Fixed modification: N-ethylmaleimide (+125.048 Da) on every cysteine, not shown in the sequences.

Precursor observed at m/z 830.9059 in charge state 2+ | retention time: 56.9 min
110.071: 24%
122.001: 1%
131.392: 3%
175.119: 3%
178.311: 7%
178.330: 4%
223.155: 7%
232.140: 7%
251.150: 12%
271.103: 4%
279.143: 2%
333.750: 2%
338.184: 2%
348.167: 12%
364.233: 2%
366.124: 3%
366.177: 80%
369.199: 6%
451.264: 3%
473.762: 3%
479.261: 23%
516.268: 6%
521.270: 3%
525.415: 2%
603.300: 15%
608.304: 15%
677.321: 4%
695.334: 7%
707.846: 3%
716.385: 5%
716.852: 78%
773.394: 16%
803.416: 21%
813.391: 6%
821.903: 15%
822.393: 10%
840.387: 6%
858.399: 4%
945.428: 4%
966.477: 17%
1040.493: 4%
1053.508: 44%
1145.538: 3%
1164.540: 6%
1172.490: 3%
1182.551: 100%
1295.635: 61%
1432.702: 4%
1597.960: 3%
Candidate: DIHIESYSLSFHGR [99%]
Mods: none
Molecular formula: C74H109N21O23
Monoisotopic mass: 1659.8005 Da
Precursor mass error: -2.0 ppm
Matched intensity: 92%
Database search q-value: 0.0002
Order not fixed by the main ion series: none
Assignments: 110.07 = imm(H); 175.12 = y(1); 223.16 = int IH-CO; 232.14 = y(2); 251.15 = int IH; 338.18 = a(3); 348.17 = b(3)-H2O; 364.23 = int IHI; 366.18 = b(3); 369.20 = y(3); 451.26 = a(4); 479.26 = b(4); 516.27 = y(4); 603.30 = y(5); 608.30 = b(5); 677.32 = b(6)-H2O; 695.33 = b(6); 707.85 = y(12)-H2O++; 716.39 = y(6); 716.85 = y(12)++; 773.39 = y(13)++; 803.42 = y(7); 821.90 = parent-H2O++; 822.39 = parent-NH3++; 840.39 = b(7)-H2O; 858.40 = b(7); 945.43 = b(8); 966.48 = y(8); 1053.51 = y(9); 1145.54 = b(10); 1164.54 = y(10)-H2O; 1182.55 = y(10); 1295.64 = y(11); 1432.70 = y(12)

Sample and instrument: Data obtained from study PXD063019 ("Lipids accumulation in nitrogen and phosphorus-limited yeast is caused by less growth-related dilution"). The study covers Yarrowia lipolytica and Rhodotorula toruloides. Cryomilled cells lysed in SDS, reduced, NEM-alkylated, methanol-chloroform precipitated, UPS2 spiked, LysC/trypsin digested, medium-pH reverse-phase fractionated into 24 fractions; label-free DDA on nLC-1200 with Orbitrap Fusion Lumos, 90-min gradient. Recorded for this sample: strain: IFO0880; material: cells; method: label-free data-dependent acquisition, Orbitrap Fusion Lumos. Proteins were subjected to digestion with trypsin. Fragmented using HCD.